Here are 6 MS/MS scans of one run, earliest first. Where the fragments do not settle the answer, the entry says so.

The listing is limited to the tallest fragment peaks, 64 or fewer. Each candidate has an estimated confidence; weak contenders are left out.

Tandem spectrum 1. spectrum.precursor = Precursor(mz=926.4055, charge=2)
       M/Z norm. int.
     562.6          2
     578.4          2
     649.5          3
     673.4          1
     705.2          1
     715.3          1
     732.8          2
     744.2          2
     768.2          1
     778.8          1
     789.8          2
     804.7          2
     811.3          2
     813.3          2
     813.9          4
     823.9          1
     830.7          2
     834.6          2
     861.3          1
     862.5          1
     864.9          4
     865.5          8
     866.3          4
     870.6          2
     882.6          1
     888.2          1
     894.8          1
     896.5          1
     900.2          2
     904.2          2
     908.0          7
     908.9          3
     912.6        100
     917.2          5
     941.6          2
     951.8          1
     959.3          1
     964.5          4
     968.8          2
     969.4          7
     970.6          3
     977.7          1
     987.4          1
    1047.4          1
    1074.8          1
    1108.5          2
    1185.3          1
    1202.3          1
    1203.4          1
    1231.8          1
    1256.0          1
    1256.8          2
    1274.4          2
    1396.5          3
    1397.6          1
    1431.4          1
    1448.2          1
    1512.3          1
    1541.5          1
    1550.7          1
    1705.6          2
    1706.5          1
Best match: LINDC[Trioxidation]HGSVSEASSEQK
Confidence: 0.85
Peak identities: 578.4 -> y5; 649.5 -> y6; 744.2 -> b6; 813.3 -> y15(2+); 865.5 -> y8; 964.5 -> y9; 969.4 -> b9-18; 970.6 -> b9-18 13C; 1108.5 -> y11; 1396.5 -> y13; 1397.6 -> y13 13C

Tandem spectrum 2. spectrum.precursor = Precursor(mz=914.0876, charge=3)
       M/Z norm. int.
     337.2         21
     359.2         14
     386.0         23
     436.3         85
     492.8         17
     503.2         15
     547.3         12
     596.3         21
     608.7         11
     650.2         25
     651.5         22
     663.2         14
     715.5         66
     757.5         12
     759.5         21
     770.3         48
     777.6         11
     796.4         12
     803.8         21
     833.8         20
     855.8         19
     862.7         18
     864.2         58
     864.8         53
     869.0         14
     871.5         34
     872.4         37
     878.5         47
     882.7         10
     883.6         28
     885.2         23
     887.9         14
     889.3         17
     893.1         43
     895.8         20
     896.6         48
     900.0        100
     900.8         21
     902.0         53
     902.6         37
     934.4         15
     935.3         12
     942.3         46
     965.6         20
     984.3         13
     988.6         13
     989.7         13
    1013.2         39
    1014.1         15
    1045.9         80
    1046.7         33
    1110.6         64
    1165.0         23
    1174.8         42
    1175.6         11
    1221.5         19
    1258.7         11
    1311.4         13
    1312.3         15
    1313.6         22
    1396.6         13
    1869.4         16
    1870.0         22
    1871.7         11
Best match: FGSTQEYEAC[Trioxidation]FGQFILTPHIM[Oxidation]TR
Confidence: 0.40
Peak identities: 337.2 -> y5(2+); 386.0 -> y6(2+); 436.3 -> y7(2+); 492.8 -> y8(2+); 503.2 -> b5-18; 650.2 -> b6; 715.5 -> y12(2+); 770.3 -> y6; 796.4 -> b7-17; 864.2 -> y14(2+); 871.5 -> y7; 900.0 -> y15(2+); 942.3 -> b8; 984.3 -> y8; 1013.2 -> b9; 1014.1 -> b9 13C; 1045.9 -> y17(2+); 1110.6 -> y18(2+); 1174.8 -> y19(2+); 1311.4 -> b11

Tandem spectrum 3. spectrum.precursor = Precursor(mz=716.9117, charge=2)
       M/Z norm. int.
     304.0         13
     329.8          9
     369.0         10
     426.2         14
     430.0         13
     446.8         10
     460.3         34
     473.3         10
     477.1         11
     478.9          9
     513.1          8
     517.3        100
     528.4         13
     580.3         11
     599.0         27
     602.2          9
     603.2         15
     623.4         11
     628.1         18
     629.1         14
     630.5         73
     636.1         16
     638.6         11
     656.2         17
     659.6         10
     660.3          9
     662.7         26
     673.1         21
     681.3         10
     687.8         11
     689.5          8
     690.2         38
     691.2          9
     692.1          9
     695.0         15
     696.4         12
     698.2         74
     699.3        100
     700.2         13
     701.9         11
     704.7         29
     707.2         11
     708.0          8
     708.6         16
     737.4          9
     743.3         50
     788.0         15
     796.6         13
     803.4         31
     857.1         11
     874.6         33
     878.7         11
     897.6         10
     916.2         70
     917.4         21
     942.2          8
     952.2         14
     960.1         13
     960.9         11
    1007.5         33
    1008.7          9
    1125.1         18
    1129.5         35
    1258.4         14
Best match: KAILC[Trioxidation]LLLGGVER
Confidence: 0.85
Peak identities: 304.0 -> y2; 426.2 -> b4; 460.3 -> y4; 517.3 -> y5; 630.5 -> y6; 690.2 -> b6; 691.2 -> b6 13C; 743.3 -> y7; 803.4 -> b7; 916.2 -> b8; 917.4 -> b8 13C; 1007.5 -> y9; 1129.5 -> b11; 1258.4 -> b12

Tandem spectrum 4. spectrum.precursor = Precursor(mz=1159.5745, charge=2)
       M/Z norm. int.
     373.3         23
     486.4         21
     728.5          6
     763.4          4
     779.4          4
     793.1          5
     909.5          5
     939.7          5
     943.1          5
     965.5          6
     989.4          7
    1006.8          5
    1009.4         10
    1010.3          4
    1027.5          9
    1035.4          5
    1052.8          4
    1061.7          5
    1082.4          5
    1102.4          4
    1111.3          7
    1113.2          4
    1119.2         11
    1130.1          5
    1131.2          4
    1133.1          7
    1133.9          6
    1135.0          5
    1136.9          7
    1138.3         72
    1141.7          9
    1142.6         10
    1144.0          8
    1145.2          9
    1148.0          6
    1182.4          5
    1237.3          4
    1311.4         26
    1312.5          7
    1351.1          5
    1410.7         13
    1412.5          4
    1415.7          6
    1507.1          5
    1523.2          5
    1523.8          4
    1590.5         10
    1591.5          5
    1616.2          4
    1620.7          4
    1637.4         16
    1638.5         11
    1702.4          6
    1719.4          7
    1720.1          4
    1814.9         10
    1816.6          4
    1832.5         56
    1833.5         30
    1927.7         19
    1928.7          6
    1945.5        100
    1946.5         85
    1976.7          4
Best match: DFSAFINLVEFC[Trioxidation]REILPEK
Confidence: 0.85
Peak identities: 373.3 -> y3; 486.4 -> y4; 989.4 -> b9-18; 1035.4 -> y8; 1119.2 -> b10-17; 1182.4 -> y9; 1311.4 -> y10; 1312.5 -> y10 13C; 1410.7 -> y11; 1590.5 -> b13; 1591.5 -> b13 13C; 1620.7 -> y13-17; 1637.4 -> y13; 1638.5 -> y13 13C; 1702.4 -> b14-17; 1719.4 -> b14; 1814.9 -> b15-18; 1832.5 -> b15; 1833.5 -> b15 13C; 1927.7 -> b16-18; 1945.5 -> b16; 1946.5 -> b16 13C

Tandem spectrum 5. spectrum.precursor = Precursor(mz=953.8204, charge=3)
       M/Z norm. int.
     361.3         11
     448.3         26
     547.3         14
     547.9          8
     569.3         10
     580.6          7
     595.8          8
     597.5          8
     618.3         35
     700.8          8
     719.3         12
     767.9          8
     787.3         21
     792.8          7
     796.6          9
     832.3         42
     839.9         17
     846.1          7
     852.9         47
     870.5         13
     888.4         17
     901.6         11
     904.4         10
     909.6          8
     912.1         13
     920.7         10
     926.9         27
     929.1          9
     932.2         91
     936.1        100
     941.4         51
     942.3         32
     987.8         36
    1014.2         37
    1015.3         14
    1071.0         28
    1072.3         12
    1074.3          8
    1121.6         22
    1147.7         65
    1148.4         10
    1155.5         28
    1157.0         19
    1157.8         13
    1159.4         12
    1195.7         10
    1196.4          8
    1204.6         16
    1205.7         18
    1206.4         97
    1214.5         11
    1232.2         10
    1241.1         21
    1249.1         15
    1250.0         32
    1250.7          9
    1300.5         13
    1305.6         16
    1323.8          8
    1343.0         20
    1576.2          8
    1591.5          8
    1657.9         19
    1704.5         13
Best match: C[Trioxidation]GSRPPPGFPGLETM[Oxidation]LPLLLTAVSEGR
Confidence: 0.35
Peak identities: 361.3 -> y3; 448.3 -> y4; 547.3 -> y5; 618.3 -> y6; 719.3 -> y7; 787.3 -> b15-18(2+); 796.6 -> b15(2+); 832.3 -> y8; 852.9 -> b16(2+); 901.6 -> b17(2+); 1014.2 -> b19(2+); 1071.0 -> b20(2+); 1121.6 -> b21(2+); 1155.5 -> y11; 1157.0 -> b22(2+); 1195.7 -> y23-18(2+); 1196.4 -> b12-18; 1204.6 -> y23(2+); 1206.4 -> b23(2+); 1214.5 -> b12; 1241.1 -> b24-18(2+); 1250.0 -> b24(2+); 1305.6 -> b25-18(2+); 1343.0 -> b26(2+); 1591.5 -> b15

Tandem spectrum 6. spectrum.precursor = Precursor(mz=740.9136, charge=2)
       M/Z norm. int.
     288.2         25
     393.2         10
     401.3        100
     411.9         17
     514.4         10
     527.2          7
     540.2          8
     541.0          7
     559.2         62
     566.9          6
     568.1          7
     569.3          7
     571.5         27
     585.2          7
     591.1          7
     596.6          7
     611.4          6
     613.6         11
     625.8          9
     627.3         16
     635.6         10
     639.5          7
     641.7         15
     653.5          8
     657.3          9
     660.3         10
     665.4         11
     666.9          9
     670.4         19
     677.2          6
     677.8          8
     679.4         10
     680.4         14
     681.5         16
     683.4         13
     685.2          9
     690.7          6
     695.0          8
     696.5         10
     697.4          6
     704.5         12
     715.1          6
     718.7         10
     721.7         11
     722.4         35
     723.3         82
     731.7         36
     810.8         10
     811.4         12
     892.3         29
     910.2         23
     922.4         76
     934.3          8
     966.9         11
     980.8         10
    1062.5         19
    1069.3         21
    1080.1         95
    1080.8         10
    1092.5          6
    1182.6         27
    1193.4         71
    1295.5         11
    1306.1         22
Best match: GGALLFC[Trioxidation]TVGILLR
Confidence: 0.90
Peak identities: 288.2 -> y2; 401.3 -> y3; 514.4 -> y4; 559.2 -> b6; 571.5 -> y5; 670.4 -> y6; 731.7 -> p-18(2+); 811.4 -> b8; 892.3 -> b9-18; 910.2 -> b9; 922.4 -> y8; 1062.5 -> b11-18; 1069.3 -> y9; 1182.6 -> y10; 1193.4 -> b12; 1295.5 -> y11

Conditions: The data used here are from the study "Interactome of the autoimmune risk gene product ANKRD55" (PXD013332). The material is from Homo sapiens. Experimental condition: strain: HEK293; material: cells; genotype: overexpression of FLAG-ANKRD55 isoform 001; extract: total protein extract, FLAG immunoprecipitate; method: nanoLC-MS/MS, LTQ Orbitrap XL, DDA CID. Cleavage enzyme: trypsin. Which fragmentation method? CID. Fragment tolerance: 0.5 m/z.